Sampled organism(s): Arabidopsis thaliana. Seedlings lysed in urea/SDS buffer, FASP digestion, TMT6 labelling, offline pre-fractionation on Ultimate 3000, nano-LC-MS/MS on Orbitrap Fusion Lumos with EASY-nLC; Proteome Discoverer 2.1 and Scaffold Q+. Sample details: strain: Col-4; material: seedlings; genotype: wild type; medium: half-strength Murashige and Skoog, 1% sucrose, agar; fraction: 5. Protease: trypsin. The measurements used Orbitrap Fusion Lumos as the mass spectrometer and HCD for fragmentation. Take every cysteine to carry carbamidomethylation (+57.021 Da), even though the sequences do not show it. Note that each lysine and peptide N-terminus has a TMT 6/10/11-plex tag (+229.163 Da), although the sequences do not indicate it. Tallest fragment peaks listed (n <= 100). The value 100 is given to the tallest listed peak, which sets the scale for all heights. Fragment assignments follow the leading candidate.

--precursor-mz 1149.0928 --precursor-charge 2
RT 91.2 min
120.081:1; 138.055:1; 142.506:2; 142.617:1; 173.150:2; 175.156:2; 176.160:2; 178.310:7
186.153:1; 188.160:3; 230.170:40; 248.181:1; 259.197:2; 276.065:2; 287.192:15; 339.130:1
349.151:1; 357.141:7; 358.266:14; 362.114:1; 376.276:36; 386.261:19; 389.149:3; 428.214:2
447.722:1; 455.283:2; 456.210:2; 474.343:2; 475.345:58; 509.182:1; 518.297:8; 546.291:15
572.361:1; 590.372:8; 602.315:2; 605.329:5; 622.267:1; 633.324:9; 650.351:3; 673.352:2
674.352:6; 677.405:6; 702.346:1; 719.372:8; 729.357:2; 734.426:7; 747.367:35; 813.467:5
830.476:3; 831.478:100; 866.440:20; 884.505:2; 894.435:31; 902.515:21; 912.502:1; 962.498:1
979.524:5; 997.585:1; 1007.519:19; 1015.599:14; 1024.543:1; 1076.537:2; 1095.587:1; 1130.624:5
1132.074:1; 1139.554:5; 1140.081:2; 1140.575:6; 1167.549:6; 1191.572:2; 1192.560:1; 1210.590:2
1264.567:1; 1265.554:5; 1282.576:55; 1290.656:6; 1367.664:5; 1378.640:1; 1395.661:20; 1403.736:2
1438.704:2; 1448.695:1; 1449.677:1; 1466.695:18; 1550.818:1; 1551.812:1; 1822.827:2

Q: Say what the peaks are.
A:
| m/z | ion |
|---|---|
| 376.276 | y1 +K |
| 475.345 | y2 +V |
| 590.372 | y3 +D |
| 677.405 | y4 +S |
| 734.426 | y5 +G |
| 831.478 | y6 +P |
| 902.515 | y7 +A |
| 1015.599 | y8 +L |
| 1130.624 | y9 +D |
| 1290.656 | y10 +C |
| 1403.736 | y11 +L |
| 1550.818 | y12 +F |
| 287.192 | b1 +G |
| 386.261 | b2 +V |
| 546.291 | b3 +C |
| 633.324 | b4 +S |
| 747.367 | b5 +N |
| 894.435 | b6 +F |
| 1007.519 | b7 +L |
| 1167.549 | b8 +C |
| 1282.576 | b9 +D |
| 1395.661 | b10 +L |
| 1466.695 | b11 +A |
| 1822.827 | b15 |
| 572.361 | y3-H2O |
| 813.467 | y6-H2O |
| 884.505 | y7-H2O |
| 997.585 | y8-H2O |
| 729.357 | b5-H2O |
| 1264.567 | b9-H2O |
| 1265.554 | b9-NH3 |
| 1378.640 | b10-NH3 |
| 1448.695 | b11-H2O |
| 1449.677 | b11-NH3 |
| 259.197 | a1 |
| 358.266 | a2 |
| 518.297 | a3 |
| 605.329 | a4 |
| 719.372 | a5 |
| 866.440 | a6 |
| 979.524 | a7 |
| 1139.554 | a8 |
| 1367.664 | a10 |
| 1438.704 | a11 |
| 1140.081 | precursor-H2O^2+ |
| 1140.575 | precursor-NH3^2+ |
| 276.065 | int(CD) |
| 349.151 | int(SNF) |
| 357.141 | int(PGSD) |
| 362.114 | int(CSN) |
| 389.149 | int(LCD) |
| 456.210 | int(PGSDV) |
| 509.182 | int(CSNF) |
| 120.081 | imm(F) |
| 230.170 | tag ion |
| 1551.812 | y12 isotope |

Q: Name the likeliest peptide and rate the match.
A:
1. GVCSNFLCDLAPGSDVK [0.99]